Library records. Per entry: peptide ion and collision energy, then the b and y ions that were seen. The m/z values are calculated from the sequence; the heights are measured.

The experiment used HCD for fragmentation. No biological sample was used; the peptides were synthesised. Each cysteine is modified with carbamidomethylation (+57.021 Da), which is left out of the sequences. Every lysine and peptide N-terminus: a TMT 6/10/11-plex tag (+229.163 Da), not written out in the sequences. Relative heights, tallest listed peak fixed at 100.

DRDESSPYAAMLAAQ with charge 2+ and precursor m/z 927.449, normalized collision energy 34
147.076 | 15 y(1)
218.114 | 9 y(2)
289.151 | 2 y(3)
345.197 | 7 b(1)
501.298 | 1 b(2)
508.746 | 3 b(7)^2+
590.278 | 17 b(8)^2+
616.325 | 4 b(3)
625.796 | 51 b(9)^2+
661.315 | 100 b(10)^2+
726.835 | 45 b(11)^2+
745.368 | 1 b(4)
783.377 | 18 b(12)^2+
818.896 | 12 b(13)^2+
854.414 | 3 b(14)^2+
919.432 | 3 b(6)
1179.548 | 2 b(8)
1250.585 | 4 b(9)
1321.622 | 7 b(10)
1452.663 | 5 b(11)
1565.747 | 1 b(12)
1636.784 | 1 b(13)

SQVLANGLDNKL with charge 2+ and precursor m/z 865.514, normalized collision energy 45
317.202 | 49 b(1)
445.261 | 100 b(2)
489.360 | 10 y(2)
544.329 | 48 b(3)
603.403 | 18 y(3)
657.413 | 28 b(4)
718.430 | 6 y(4)
728.450 | 11 b(5)
842.493 | 6 b(6)
888.535 | 4 y(6)
899.515 | 4 b(7)
1073.615 | 2 y(8)
1127.626 | 2 b(9)

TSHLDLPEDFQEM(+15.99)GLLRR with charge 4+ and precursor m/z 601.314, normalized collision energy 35
175.119 | 10 y(1)
278.158 | 27 b(3)^2+
331.218 | 4 b(1)
334.700 | 6 b(4)^2+
381.226 | 1 y(6)^2+
392.214 | 100 b(5)^2+
418.250 | 19 b(2)
448.756 | 6 b(6)^2+
502.917 | 4 y(12)^3+
555.309 | 37 b(3)
583.311 | 7 y(9)^2+
614.410 | 2 y(5)
619.317 | 3 b(9)^2+
640.824 | 4 y(10)^2+
668.393 | 2 b(4)
705.346 | 4 y(11)^2+
753.872 | 12 y(12)^2+
783.420 | 18 b(5)
867.928 | 3 y(14)^2+
896.504 | 6 b(6)

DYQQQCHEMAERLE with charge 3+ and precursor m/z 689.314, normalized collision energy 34
148.060 | 66 y(1)
261.145 | 8 y(2)
345.197 | 69 b(1)
417.246 | 25 y(3)
507.737 | 31 y(8)^2+
508.260 | 75 b(2)
546.288 | 15 y(4)
587.753 | 8 y(9)^2+
595.267 | 23 b(7)^2+
617.325 | 39 y(5)
636.319 | 100 b(3)
651.782 | 5 y(10)^2+
659.788 | 43 b(8)^2+
725.308 | 12 b(9)^2+
748.366 | 94 y(6)
760.827 | 10 b(10)^2+
764.378 | 67 b(4)
825.348 | 7 b(11)^2+
877.408 | 82 y(7)
892.436 | 46 b(5)
1014.467 | 46 y(8)
1052.467 | 25 b(6)
1174.498 | 27 y(9)
1302.557 | 5 y(10)

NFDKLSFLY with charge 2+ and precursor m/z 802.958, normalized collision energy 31
295.165 | 3 y(2)
344.213 | 11 b(1)
482.287 | 11 b(4)^2+
491.282 | 5 b(2)
538.829 | 22 b(5)^2+
582.345 | 52 b(6)^2+
606.308 | 43 b(3)
655.879 | 98 b(7)^2+
712.421 | 100 b(8)^2+
963.566 | 3 b(4)
999.608 | 26 y(6)
1076.651 | 3 b(5)
1114.635 | 5 y(7)
1163.682 | 3 b(6)
1261.703 | 8 y(8)
1310.751 | 2 b(7)